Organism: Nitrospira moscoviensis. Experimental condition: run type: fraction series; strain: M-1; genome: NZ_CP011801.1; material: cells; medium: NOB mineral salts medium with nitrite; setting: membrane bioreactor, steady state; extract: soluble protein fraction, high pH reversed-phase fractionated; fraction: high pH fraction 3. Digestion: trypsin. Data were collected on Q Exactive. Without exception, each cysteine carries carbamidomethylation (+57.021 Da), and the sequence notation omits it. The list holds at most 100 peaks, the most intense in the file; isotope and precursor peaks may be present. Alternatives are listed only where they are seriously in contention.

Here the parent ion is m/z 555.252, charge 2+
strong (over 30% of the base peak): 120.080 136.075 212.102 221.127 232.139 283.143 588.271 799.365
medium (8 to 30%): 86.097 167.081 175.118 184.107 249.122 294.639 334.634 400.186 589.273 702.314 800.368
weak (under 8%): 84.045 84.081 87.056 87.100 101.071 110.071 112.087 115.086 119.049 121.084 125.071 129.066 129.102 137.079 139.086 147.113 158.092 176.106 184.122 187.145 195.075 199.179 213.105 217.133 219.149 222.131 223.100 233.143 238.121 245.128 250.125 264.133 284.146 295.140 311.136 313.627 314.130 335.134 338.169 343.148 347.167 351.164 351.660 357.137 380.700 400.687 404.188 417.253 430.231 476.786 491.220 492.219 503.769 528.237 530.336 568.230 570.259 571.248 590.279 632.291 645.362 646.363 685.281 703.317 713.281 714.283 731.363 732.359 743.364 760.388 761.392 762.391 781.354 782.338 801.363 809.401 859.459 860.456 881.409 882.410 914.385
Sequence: YFPNPSGDGR
Assignment confidence: firm
Elemental formula: C49H68N14O16
Bond coverage: 8 of 9
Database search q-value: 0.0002
Protein match: ABC transporter, ATP-binding protein NrtD (NITMOv2_1273, A0A0K2G9Q5)
Residues: 12-21
Observed mass: 1108.489 Da
Order taken from the database: Y1-F2
Matched peaks:
175.118	y1+
232.139	y2+
347.167	y3+
404.188	y4+
491.220	y5+
588.271	y6+
294.639	y6++
702.314	y7+
351.660	y7++
799.365	y8+
400.186	y8++
311.136	b2+
158.092	y1-NH3+
570.259	y6-H2O+
571.248	y6-NH3+
685.281	y7-NH3+
343.148	y7-NH3++
781.354	y8-H2O+
782.338	y8-NH3+
283.143	a2+
184.107	int(PN-CO)
212.102	int(PN)
217.133	int(FP-CO)
245.128	int(FP)
357.137	int(PSGD)
568.230	int(PNPSGD)
87.056	immonium N
112.087	immonium R-NH3
120.080	immonium F
136.075	immonium Y
121.084	immonium F M+1
137.079	immonium Y M+1
213.105	int(PN) M+1
233.143	y2+ M+1
284.146	a2+ M+1
295.140	y6++ M+1
400.687	y8++ M+1
492.219	y5+ M+1
589.273	y6+ M+1
590.279	y6+ M+2
703.317	y7+ M+1
800.368	y8+ M+1